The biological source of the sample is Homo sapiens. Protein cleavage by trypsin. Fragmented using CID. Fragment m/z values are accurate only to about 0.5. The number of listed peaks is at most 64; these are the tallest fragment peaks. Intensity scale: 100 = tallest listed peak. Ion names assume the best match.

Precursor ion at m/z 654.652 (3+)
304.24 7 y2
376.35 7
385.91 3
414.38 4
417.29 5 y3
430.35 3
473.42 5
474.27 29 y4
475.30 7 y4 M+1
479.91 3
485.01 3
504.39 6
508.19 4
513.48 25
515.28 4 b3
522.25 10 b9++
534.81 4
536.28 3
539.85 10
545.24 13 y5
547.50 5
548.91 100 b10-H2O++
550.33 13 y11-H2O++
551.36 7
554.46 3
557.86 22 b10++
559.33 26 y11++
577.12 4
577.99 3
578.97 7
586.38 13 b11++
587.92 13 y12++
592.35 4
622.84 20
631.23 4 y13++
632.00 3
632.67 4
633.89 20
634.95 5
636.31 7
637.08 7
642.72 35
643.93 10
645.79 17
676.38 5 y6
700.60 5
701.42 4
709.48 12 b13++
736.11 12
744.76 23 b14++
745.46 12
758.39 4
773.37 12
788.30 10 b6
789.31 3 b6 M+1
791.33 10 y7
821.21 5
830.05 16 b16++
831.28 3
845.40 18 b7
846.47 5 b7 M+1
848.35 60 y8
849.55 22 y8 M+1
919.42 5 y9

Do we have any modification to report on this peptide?
Yes, it bears a TMT 6/10/11-plex tag on the N-terminus.

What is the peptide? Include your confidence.
1. (tmt)-VADEGSGPTAGDMAGLER: 99%